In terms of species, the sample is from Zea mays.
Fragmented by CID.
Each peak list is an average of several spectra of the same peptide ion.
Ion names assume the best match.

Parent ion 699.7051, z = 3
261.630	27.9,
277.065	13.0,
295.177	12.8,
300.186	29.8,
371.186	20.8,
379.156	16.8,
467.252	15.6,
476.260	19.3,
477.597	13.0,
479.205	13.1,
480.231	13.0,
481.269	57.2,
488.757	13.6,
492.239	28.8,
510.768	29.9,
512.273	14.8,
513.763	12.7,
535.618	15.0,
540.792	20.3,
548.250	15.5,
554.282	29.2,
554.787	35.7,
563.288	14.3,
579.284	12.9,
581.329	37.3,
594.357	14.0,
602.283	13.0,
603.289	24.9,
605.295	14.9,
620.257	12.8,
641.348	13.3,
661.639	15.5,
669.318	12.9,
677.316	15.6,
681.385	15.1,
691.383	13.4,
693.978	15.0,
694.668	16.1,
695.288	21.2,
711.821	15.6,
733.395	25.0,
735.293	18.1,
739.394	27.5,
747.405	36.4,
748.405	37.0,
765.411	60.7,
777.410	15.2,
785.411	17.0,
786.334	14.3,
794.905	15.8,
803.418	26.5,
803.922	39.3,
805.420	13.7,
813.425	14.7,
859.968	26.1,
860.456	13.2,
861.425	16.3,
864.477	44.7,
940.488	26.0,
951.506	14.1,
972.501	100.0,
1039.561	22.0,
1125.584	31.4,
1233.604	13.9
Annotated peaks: 972.501 -> y9, 765.411 -> b7, 481.269 -> internal PALAQ, 864.477 -> b8, 803.922 -> b16++ M+1, 581.329 -> b5, 747.405 -> b7-H2O, 554.787 -> b11-H2O++ M+1, 510.768 -> b10-H2O++, 554.282 -> b11-H2O++, 492.239 -> y4, 739.394 -> b15++, 803.418 -> b16++, 859.968 -> b17++, 371.186 -> internal PSVS, 476.260 -> b9++, 379.156 -> y3, 794.905 -> b16-NH3++, 467.252 -> b9-H2O++, 563.288 -> b11++, 951.506 -> b9, 594.357 -> internal PALAQL, 1233.604 -> y12, 860.456 -> b17++ M+1, 602.283 -> y5-H2O
Proposed peptides: {"LRPVDPSVSSSPALAQLC(cam)SL": "probable, 90%"}
Modified residues: carbamidomethylation on C18 | Theoretical neutral mass: 2096.0936 Da | Matched intensity: 52%